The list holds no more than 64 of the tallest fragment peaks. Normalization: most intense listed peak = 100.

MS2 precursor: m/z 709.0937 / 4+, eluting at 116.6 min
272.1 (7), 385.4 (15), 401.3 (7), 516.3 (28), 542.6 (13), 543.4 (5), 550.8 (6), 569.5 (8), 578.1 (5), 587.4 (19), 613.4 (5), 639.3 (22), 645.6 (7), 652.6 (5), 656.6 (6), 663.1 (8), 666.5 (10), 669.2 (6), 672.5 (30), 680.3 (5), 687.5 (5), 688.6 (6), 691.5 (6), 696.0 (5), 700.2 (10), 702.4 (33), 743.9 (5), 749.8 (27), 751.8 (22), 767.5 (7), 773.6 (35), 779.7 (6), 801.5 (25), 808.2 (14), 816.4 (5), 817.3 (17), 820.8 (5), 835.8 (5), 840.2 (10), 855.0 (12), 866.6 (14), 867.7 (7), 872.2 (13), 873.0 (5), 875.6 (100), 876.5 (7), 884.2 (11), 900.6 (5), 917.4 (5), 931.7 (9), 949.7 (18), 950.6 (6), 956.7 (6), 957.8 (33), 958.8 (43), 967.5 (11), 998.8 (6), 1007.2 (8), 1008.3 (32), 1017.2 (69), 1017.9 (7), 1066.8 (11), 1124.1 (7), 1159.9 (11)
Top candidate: ETHTSFLGAGVYDHYAPSVVDAMISR[Label:13C(6)15N(4)]
Conf.: confident
Elemental formula: C119[13C]6H187N29[15N]4O40S
Mass error: +1.4 ppm
Bonds covered: 11 of 25
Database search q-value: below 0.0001
Taxon: Staphylococcus aureus
Observed mass: 2832.346 Da
Assignments: b16^2 at 875.6; b19^2 at 1017.2; b18-H2O^2 at 958.8; b22^3 at 773.6; y6 at 702.4; b19-H2O^2 at 1008.3; y4 at 516.3; y7 at 801.5; y5 at 587.4; y3 at 385.4; b16-H2O^2 at 866.6; b24^3 at 855.0; b25^3 at 884.2; b18^2 at 967.5; b22^2 at 1159.9; b15^2 at 840.2; y7^2 at 401.3; y2 at 272.1; b21^2 at 1124.1; y8 at 900.6; b7 at 816.4

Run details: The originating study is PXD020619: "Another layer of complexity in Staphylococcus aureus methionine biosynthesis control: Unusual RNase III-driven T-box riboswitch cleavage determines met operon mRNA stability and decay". The sample material stems from Staphylococcus aureus subsp. aureus str. Newman. Protein digestion was performed with trypsin. Note that fragmentation was by CID. Fragments were measured at unit resolution, so match them within 0.5 m/z.